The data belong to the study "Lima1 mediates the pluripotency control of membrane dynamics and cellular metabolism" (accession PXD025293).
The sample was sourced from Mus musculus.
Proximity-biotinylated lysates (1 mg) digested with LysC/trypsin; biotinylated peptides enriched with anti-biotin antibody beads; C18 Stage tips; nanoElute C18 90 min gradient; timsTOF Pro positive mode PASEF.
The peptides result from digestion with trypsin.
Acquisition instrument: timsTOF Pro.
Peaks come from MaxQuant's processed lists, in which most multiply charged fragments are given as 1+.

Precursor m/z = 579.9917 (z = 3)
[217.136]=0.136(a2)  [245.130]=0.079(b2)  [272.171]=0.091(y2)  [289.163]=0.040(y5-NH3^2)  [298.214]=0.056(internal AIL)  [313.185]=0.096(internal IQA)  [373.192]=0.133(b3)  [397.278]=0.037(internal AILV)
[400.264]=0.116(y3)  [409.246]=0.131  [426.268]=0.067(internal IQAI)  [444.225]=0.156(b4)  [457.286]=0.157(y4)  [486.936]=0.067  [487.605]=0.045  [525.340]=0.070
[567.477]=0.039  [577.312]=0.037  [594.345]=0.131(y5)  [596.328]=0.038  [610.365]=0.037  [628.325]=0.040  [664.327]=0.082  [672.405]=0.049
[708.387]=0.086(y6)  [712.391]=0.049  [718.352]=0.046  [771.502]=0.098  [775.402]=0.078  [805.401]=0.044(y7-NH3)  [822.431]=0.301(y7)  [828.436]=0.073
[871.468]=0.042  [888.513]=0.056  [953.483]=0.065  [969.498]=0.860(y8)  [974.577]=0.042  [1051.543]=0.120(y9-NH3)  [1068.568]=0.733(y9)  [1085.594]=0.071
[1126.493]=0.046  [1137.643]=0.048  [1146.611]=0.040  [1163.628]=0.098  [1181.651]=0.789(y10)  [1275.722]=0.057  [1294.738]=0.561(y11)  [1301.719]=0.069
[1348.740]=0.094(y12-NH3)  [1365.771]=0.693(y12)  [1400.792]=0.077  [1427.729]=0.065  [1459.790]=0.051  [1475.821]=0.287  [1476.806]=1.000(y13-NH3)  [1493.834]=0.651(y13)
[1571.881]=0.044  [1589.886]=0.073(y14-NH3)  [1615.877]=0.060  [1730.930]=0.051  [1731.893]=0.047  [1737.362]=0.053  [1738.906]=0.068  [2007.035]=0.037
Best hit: MIQAILVFNNHGKPR
Certainty: secure
Theoretical neutral mass: 1736.9508 Da
Mass error: +1.4 ppm
Matched intensity: 75%
Bond coverage: 12 of 14
Source protein: AP-3 complex subunit sigma-2 (Ap3s2, Q8BSZ2)
Species: Mus musculus
Neutral mass: 1736.953 Da
Residues whose order the peaks leave open: M1-I2, P14-R15